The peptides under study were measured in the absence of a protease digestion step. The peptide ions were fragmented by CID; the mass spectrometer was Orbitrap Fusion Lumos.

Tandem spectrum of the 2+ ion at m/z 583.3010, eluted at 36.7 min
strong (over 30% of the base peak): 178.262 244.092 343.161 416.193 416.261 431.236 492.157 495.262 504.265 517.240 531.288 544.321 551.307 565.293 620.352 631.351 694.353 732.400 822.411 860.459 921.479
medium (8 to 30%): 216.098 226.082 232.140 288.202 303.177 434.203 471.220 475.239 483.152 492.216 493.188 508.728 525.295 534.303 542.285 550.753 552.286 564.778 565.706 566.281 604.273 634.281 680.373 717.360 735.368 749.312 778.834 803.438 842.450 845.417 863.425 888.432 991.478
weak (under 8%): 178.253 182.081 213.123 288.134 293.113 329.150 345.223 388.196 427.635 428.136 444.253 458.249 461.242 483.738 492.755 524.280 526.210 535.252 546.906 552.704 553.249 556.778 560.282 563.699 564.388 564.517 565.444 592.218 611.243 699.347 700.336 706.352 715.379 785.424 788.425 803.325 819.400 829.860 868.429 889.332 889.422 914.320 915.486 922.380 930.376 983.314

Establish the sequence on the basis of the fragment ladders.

Neutral precursor mass: 1164.587 Da, from m/z 583.3010 at charge 2+.

y fragments, read from the C-terminus, starting with one water and one proton (19.018):
y2 303.177: +284.159 = a mass that would fit Q + R
y3 431.236: +128.059 = Q
y4 544.321: +113.085 = L/I
y5 631.351: +87.030 = S
y6 732.400: +101.049 = T
y7 803.438: +71.038 = A
y8 860.459: +57.021 = G
Remaining mass between the last y ion and MH+: 305.14 = unidentified residues

b ladder, read from the N-terminal end, beginning with a proton (1.007):
b(n) 434.203: +433.196 = unidentified residues
b(n) 535.252: +101.049 = T
b(n) 735.368: +200.116 = a mass that would fit L/I + S, or T + V
b(n) 863.425: +128.057 = Q
b(n) 991.478: +128.053 = Q
Final b -> MH+ less water: 156.11 = R

What the steps support is [305.14]GATSLQQR; they leave the rest open. Leu and Ile weigh the same, so both are written L.

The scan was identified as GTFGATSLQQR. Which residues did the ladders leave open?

305.14: GTF, 305.138 by calculation
Whole peptide: calculated 1164.589 Da, measured 1164.587.

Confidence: firm
Assigned peaks:
- 288.134: b3-H2O
- 303.177: y2
- 416.193: b5-H2O
- 431.236: y3
- 434.203: b5
- 495.262: y9-H2O²⁺
- 504.265: y9²⁺
- 517.240: b6-H2O
- 535.252: b6
- 544.321: y4
- 604.273: b7-H2O
- 631.351: y5
- 715.379: y6-NH3
- 717.360: b8-H2O
- 732.400: y6
- 735.368: b8
- 785.424: y7-H2O
- 803.438: y7
- 842.450: y8-H2O
- 845.417: b9-H2O
- 860.459: y8
- 863.425: b9
- 991.478: b10